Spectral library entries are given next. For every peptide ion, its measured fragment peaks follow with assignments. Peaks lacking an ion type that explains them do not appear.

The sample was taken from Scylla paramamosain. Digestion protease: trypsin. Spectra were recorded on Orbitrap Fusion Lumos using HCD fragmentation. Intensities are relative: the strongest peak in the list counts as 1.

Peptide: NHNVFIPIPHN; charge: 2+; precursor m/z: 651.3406
110.071, 0.40 imm. H
120.081, 0.13 imm. F
183.149, 0.07 internal IP-CO
186.124, 0.04 internal NV-CO
207.124, 0.18 internal PH-CO
211.144, 0.06 internal IP
214.118, 0.07 internal NV
224.114, 0.08 a2
233.165, 0.03 internal FI-CO
234.099, 0.05 b2-H2O
235.082, 0.45 b2-NH3
235.119, 0.98 internal PH
247.144, 0.03 internal VF
252.109, 0.83 b2
253.093, 0.06 y2-NH3
261.159, 0.03 internal FI
270.120, 0.44 y2
348.141, 0.07 b3-H2O
349.125, 0.23 b3-NH3
349.162, 0.15 y3-H2O
350.146, 0.07 y3-NH3
351.177, 0.04 internal HNV
361.187, 0.12 internal NVF
366.152, 0.31 b3
367.172, 1.00 y3
437.225, 0.06 a4
445.256, 0.04 internal PIPH
448.193, 0.13 b4-NH3
465.220, 0.26 b4
498.245, 0.04 internal HNVF
577.308, 0.12 y5
584.293, 0.05 a5
595.261, 0.11 b5-NH3
612.288, 0.23 b5
690.393, 0.03 y6
697.377, 0.04 a6
708.345, 0.10 b6-NH3
725.372, 0.29 b6
822.425, 0.03 b7
935.509, 0.04 b8
Confidence: near certain, 99%

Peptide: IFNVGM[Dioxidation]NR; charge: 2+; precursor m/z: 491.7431
112.087, 0.05 imm. R-NH3
120.081, 0.72 imm. F
158.092, 0.10 y1-NH3
175.119, 0.35 y1
186.124, 0.09 internal NV-CO
214.119, 0.04 internal NV
221.059, 0.08 internal GM[Dioxidation]
233.165, 0.45 a2
255.108, 0.05 y4²⁺
261.160, 0.12 b2
262.119, 0.12 internal FN
272.135, 0.13 y2-NH3
289.161, 0.03 y2
375.203, 0.05 b3
434.170, 0.03 internal NVGM[Dioxidation]
435.165, 0.04 y3-NH3
452.192, 0.03 y3
509.213, 0.50 y4
514.261, 0.09 b5-NH3
591.255, 0.05 y5-NH3
608.281, 0.33 y5
705.297, 0.26 y6-NH3
722.324, 1.00 y6
852.365, 0.12 y7-NH3
869.392, 0.42 y7
Confidence: very likely, 90%

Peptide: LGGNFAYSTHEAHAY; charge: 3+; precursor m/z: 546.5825
110.071, 1.00 imm. H
120.081, 0.77 imm. F
136.076, 0.80 imm. Y
143.118, 0.28 a2
171.113, 0.46 b2
182.081, 0.32 y1
200.139, 0.09 a3
228.134, 0.16 b3
229.093, 0.49 internal GGN
235.108, 0.08 y2-H2O
253.118, 0.18 y2
280.140, 0.13 internal AHA
319.140, 0.23 internal GNF
320.135, 0.14 internal HEA-H2O
333.155, 0.09 internal NFA
338.146, 0.26 internal HEA
368.156, 0.08 internal THE
376.162, 0.11 internal GGNF
390.177, 0.36 y3
409.183, 0.11 internal EAHA
439.194, 0.11 internal THEA
449.197, 0.11 y8-H2O²⁺
455.188, 0.20 internal STHE
458.201, 0.10 y8²⁺
461.214, 0.28 y4
475.204, 0.09 internal HEAH
489.208, 0.08 internal YSTH
539.733, 0.11 y9²⁺
590.256, 0.26 y5
727.316, 0.27 y6
734.321, 0.16 y13²⁺
828.363, 0.18 y7
897.384, 0.38 y8-H2O
915.395, 0.43 y8
1078.458, 0.39 y9
1149.495, 0.27 y10
Confidence: near certain, 99%